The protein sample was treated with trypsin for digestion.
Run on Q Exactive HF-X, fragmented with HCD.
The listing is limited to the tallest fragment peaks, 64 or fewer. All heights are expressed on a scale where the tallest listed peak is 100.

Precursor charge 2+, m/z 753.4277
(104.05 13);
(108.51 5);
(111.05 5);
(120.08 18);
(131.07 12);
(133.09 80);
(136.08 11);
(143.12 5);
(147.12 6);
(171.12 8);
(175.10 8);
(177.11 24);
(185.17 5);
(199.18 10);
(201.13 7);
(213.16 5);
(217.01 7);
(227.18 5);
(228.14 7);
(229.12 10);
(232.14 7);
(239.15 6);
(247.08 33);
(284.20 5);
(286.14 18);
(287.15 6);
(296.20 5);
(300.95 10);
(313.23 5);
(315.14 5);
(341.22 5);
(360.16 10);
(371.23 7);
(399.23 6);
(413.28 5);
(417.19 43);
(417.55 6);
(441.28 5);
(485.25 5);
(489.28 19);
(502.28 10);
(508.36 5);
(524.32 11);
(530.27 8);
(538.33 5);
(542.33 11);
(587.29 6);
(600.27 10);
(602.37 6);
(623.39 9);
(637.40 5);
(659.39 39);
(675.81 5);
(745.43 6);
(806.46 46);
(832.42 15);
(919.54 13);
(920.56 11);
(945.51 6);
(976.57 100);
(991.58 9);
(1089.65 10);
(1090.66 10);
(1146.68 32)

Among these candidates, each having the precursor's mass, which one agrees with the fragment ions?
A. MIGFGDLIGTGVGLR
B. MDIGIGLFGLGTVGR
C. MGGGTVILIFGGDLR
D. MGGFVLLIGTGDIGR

Candidate B.

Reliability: fairly confident
Assigned peaks:
232.14: y2
489.28: y5
602.37: y6
659.39: y7
806.46: y8
919.54: y9
976.57: y10
1089.65: y11
1146.68: y12
247.08: b2
360.16: b3
417.19: b4
530.27: b5
587.29: b6
502.28: a5
143.12: int IG-CO
171.12: int IG
201.13: int TV
228.14: int GIG
229.12: int DI
284.20: int IGI
286.14: int DIG
341.22: int IGIG
371.23: int LGTV
399.23: int DIGI
104.05: imm M
120.08: imm F
1090.66: y11 isotope